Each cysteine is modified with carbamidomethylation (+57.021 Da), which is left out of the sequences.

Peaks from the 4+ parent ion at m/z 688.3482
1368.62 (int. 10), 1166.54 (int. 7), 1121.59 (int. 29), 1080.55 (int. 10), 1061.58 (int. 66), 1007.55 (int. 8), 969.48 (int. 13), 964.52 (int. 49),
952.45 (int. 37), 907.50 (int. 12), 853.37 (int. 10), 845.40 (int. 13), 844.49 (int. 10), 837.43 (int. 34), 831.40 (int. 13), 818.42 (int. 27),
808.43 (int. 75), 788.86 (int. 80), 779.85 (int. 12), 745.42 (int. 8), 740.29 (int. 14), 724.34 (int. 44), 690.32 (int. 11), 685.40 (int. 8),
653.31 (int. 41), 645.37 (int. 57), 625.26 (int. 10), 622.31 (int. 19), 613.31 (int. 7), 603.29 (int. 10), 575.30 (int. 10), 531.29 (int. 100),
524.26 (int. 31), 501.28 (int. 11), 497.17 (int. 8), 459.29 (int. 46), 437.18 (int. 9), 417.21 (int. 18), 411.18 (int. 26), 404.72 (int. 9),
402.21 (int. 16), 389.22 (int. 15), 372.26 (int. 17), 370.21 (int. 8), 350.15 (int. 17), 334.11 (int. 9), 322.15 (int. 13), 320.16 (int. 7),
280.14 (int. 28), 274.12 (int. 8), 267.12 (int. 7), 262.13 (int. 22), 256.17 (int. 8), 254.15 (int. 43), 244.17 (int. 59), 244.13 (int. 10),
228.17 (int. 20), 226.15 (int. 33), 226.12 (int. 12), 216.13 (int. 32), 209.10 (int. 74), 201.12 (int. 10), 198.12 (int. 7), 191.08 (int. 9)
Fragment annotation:
- y9²⁺, 531.29
- b14²⁺, 788.86
- y6, 808.43
- b2, 209.10
- y9, 1061.58
- y2, 244.17
- y5, 645.37
- y8, 964.52
- y4, 459.29
- b7, 724.34
- int. PGV, 254.15
- b6, 653.31
- b9, 952.45
- b8, 837.43
- y2-H2O, 226.15
- int. SK, 216.13
- b5, 524.26
- b3, 280.14
- b4, 411.18
- b3-H2O, 262.13
- b11²⁺, 622.31
- int. PGVY, 417.21
- int. YW, 350.15
- y3, 372.26
- int. WSK, 402.21
- int. YW-CO, 322.15
- b15²⁺, 845.40
- b14-H2O²⁺, 779.85
- y7, 907.50
- int. PGVYWS, 690.32
- b10, 1080.55
- int. DK, 244.13
- int. PGVYW, 603.29
- y6²⁺, 404.72
- int. MSD, 334.11
- int. YWS, 437.18
- int. YMSD, 497.17
- int. WS, 274.12
- int. GVY, 320.16
- int. SK-H2O, 198.12
- b11-H2O²⁺, 613.31
Hits: {"HAAMLEALDKYMSDIPGVYWSKPK": 0.99}
Formula: C126H192N30O35S2 | Cleavages seen: 19 of 23 | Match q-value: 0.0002 | From protein: Aminotransferase, class I (COPRO5265_0556, B5Y814) | Organism: Coprothermobacter proteolyticus | Observed mass: 2749.364 Da | Order taken from the database: H1-A2, M12-D14, P23-K24

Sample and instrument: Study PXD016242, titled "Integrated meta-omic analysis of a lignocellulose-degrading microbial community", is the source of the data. Recorded for this sample: organism: SEM1b microbial consortium (Ruminiclostridium thermocellum, Coprothermobacter proteolyticus, Methanothermobacter thermautotrophicus and others); material: cells from culture; medium: spruce cellulose medium; time: 13 h. Cleavage enzyme: trypsin. MS2 spectra: HCD, acquired on Q Exactive.